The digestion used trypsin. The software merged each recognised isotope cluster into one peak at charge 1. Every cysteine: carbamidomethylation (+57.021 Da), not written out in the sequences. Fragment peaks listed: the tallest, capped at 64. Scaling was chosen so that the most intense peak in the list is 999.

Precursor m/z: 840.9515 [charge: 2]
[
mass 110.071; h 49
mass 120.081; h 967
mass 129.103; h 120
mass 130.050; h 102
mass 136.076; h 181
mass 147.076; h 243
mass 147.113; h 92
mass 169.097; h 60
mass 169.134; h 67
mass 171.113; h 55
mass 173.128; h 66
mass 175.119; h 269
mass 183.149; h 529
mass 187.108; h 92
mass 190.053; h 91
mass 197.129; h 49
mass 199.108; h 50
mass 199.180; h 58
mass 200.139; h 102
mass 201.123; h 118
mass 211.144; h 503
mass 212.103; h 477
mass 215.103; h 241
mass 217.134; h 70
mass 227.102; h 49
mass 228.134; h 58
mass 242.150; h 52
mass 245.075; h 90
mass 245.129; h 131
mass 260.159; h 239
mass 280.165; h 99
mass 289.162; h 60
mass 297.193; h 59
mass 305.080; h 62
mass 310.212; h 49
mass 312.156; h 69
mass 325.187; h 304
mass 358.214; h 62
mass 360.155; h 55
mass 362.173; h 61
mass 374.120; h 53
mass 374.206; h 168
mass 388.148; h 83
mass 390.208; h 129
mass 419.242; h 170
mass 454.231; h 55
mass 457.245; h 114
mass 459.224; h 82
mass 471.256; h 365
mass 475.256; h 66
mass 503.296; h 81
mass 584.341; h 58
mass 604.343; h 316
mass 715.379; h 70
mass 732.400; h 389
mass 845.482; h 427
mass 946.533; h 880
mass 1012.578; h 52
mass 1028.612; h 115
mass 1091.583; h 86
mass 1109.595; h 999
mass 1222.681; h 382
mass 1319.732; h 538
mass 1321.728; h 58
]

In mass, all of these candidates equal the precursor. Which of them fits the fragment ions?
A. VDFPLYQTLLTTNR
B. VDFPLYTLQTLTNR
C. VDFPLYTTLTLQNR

B (VDFPLYTLQTLTNR). The matched b and y ions number 11 for A, 14 for B and 10 for C.

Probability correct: 99%
Assigned peaks: Imm-F 120.081 | Imm-Y 136.076 | y1 175.119 | PL-CO internal 183.149 | a2 187.108 | PL internal 211.144 | b2 215.103 | FP-CO internal 217.134 | LQ internal 242.150 | FP internal 245.129 | y2 289.162 | FPL internal 358.214 | DFP internal 360.155 | b3 362.173 | PLY internal 374.206 | y3 390.208 | b4 459.224 | PLYT internal 475.256 | y4 503.296 | y5 604.343 | y6-NH3 715.379 | y6 732.400 | y7 845.482 | y8 946.533 | y9-H2O 1091.583 | y9 1109.595 | y10 1222.681 | y11 1319.732